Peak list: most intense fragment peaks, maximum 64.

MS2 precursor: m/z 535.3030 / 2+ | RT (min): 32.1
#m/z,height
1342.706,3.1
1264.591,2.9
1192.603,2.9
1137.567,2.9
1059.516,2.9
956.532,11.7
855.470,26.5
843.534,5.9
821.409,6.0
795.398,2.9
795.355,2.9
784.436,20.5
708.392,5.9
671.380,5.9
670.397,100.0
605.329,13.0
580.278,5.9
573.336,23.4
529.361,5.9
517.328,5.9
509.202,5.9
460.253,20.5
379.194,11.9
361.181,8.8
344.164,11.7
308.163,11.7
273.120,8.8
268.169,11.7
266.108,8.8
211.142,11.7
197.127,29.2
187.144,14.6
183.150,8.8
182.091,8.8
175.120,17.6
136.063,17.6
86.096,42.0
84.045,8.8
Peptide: LTANPLVADR, 99%
Elemental formula: C46H80N14O15 | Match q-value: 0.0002 | Observed mass: 1068.591 Da
Identified fragments: immonium L/I at 86.096; y1 at 175.120; internal PL-CO at 183.150; a2 at 187.144; b2-H2O at 197.127; internal PL at 211.142; b3-H2O at 268.169; y2-NH3 at 273.120; y3-NH3 at 344.164; y3 at 361.181; y4 at 460.253; y5 at 573.336; y6 at 670.397; y7 at 784.436; y8 at 855.470; y9 at 956.532

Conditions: Proteins were subjected to digestion with trypsin.